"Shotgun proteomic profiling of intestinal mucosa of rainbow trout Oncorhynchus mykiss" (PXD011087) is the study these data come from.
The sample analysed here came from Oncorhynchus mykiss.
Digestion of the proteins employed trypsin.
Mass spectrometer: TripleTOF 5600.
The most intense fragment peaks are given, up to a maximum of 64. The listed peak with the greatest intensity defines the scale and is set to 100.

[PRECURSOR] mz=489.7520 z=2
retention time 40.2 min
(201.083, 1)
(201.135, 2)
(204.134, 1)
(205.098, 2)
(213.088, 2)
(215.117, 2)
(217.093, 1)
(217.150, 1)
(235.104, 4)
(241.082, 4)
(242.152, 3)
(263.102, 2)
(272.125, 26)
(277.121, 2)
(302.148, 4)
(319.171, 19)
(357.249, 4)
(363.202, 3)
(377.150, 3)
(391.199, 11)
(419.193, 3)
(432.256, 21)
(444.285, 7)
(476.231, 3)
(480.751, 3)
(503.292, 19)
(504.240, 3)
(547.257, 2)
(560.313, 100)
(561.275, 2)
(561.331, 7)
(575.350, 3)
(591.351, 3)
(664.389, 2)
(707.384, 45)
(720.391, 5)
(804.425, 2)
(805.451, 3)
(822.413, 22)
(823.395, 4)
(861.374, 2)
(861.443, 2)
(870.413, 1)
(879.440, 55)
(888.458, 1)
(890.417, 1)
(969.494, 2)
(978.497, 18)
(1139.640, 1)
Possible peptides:
1. VGDFGAISGR (99%)
Formula: C42H67N13O14
Bond coverage: 7 of 9
Fragment matches: 205.098 = FG internal, 215.117 = y2-NH3, 242.152 = GAI internal, 263.102 = DF internal, 272.125 = b3, 302.148 = y3-NH3, 319.171 = y3, 391.199 = a4, 419.193 = b4, 432.256 = y4, 480.751 = prec-H2O^2, 503.292 = y5, 547.257 = b6, 560.313 = y6, 707.384 = y7, 822.413 = y8, 879.440 = y9, 978.497 = prec